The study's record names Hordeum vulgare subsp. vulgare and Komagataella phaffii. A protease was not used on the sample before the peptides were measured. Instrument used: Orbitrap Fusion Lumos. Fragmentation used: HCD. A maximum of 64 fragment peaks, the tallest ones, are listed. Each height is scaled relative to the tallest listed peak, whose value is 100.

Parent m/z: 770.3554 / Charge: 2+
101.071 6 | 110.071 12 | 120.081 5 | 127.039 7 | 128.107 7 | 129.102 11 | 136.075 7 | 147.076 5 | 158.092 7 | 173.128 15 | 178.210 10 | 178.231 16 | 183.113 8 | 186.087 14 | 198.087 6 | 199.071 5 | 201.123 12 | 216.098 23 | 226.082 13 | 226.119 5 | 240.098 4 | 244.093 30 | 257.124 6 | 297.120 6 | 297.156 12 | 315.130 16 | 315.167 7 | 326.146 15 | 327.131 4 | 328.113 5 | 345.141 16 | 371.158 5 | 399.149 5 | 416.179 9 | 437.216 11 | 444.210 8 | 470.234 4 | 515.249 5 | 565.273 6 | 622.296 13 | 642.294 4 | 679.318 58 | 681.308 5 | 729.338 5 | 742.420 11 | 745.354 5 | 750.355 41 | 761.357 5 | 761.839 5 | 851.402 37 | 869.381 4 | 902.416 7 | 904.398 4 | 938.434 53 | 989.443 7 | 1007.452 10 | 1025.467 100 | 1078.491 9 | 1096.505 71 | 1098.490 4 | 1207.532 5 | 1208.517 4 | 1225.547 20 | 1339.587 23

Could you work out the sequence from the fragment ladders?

Precursor m/z 770.3554, charge 2+, neutral mass 1538.696 Da.

Starting from water plus a proton (19.018), the y series reads from the C-terminus:
y 437.216: +418.198 = an unresolved gap
y 565.273: +128.057 = Q
y 622.296: +57.023 = G
y 679.318: +57.022 = G
y 750.355: +71.037 = A
y 851.402: +101.047 = T
y 938.434: +87.032 = S
y 1025.467: +87.033 = S
y 1096.505: +71.038 = A
y 1225.547: +129.042 = E
y 1339.587: +114.040 = N
What remains between the final y ion and the whole peptide (MH+)? 200.12 = a gap that could be L/I + S, or T + V

Start at 1.007 (a proton) and follow the b series from the N-terminus:
b2 201.123: +200.116 = a gap that could be L/I + S, or T + V
b3 315.167: +114.044 = N
b4 444.210: +129.043 = E
b5 515.249: +71.039 = A

From these steps alone: [200.116]NEASSTAGGQ[418.198].

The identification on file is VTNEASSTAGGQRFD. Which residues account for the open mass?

- VT: calculated 200.116, observed 200.116
- RFD: calculated 418.196, observed 418.198
Its calculated mass is 1538.696 Da, and the precursor gives 1538.696.

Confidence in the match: 0.99
What each peak is: 437.22 is y3; 565.27 is y4; 622.30 is y5; 679.32 is y6; 750.36 is y7; 851.40 is y8; 938.43 is y9; 1025.47 is y10; 1096.51 is y11; 1225.55 is y12; 1339.59 is y13; 201.12 is b2; 315.17 is b3; 444.21 is b4; 515.25 is b5; 1007.45 is y10-H2O; 1078.49 is y11-H2O; 1207.53 is y12-H2O; 1208.52 is y12-NH3; 183.11 is b2-H2O; 297.16 is b3-H2O; 173.13 is a2; 761.36 is precursor-H2O^2; 761.84 is precursor-NH3^2; 158.09 is int. GQ-CO; 186.09 is int. GQ; 198.09 is int. TN-H2O; 216.10 is int. TN; 226.08 is int. NE-H2O; 244.09 is int. NE; 297.12 is int. NEA-H2O; 315.13 is int. NEA; 327.13 is int. TNE-H2O; 345.14 is int. TNE; 416.18 is int. TNEA; 101.07 is immonium Q; 120.08 is immonium F